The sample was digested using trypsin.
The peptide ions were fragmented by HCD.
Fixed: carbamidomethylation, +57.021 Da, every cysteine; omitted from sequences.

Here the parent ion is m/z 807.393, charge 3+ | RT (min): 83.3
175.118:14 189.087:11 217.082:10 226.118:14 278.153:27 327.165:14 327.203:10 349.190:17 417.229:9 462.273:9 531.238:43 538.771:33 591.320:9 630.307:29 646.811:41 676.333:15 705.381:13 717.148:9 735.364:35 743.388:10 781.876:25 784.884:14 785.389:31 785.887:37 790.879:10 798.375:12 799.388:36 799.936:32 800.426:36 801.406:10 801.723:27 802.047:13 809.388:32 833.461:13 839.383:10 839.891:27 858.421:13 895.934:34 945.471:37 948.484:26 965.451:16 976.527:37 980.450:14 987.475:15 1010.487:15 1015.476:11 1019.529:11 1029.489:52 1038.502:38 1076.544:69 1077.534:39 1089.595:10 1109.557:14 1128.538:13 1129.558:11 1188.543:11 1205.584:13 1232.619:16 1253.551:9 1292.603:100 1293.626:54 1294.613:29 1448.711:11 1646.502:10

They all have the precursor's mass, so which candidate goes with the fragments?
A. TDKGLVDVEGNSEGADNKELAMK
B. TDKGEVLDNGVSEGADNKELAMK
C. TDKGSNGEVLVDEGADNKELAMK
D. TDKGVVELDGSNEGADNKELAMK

B

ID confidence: high
Marked peaks: 189.087: a2, 217.082: b2, 278.153: y2, 327.165: b3-H2O, 349.190: y3, 417.229: y7 2+, 462.273: y4, 531.238: b5, 538.771: y10 2+, 591.320: y5, 630.307: b6, 646.811: y12 2+, 735.364: y21 3+, 743.388: b7, 781.876: y15 2+, 801.723: precursor-NH3 3+, 833.461: y7, 839.383: y16 2+, 858.421: b8, 895.934: y17 2+, 945.471: y18 2+, 948.484: y8, 1019.529: y9, 1029.489: b10, 1038.502: y20 2+, 1076.544: y10, 1128.538: b11, 1188.543: y11-NH3, 1205.584: y11, 1292.603: y12, 1448.711: y14